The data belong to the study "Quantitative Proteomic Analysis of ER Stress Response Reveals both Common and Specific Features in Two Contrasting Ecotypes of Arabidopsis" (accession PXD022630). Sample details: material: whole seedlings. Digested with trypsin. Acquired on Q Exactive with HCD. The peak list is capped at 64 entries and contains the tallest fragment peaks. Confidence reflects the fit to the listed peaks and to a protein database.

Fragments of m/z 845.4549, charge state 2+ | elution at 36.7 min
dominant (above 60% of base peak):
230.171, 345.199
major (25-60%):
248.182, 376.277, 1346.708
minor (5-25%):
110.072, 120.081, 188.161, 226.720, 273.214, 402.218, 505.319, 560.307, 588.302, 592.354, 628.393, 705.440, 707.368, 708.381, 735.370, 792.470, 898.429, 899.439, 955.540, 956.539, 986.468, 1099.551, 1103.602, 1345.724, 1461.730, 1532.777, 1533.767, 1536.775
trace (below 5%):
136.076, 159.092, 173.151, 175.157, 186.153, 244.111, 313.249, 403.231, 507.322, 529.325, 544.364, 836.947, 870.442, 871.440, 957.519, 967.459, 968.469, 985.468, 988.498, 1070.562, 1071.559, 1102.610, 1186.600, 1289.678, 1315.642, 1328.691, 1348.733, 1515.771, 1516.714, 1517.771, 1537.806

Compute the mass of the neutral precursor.
The neutral mass is 1688.895 Da, from (m/z − 1.00728) × 2.

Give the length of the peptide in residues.
Residue count: 10.

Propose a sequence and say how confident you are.
  [TMT6plex]-N[Deamidated]GWFYSLSEK[TMT6plex]	99%

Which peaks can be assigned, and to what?
376.28 is y1, 505.32 is y2, 592.35 is y3, 705.44 is y4, 792.47 is y5, 955.54 is y6, 1102.61 is y7, 345.20 is b1, 402.22 is b2, 588.30 is b3, 735.37 is b4, 898.43 is b5, 985.47 is b6, 1328.69 is y9-NH3, 967.46 is b6-H2O, 560.31 is a3, 707.37 is a4, 870.44 is a5, 836.95 is prec-NH3++, 244.11 is internal GW, 120.08 is imm F, 136.08 is imm Y, 159.09 is imm W, 230.17 is whole tag, 708.38 is a4 isotope

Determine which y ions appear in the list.
y1, y2, y3, y4, y5, y6 and y7.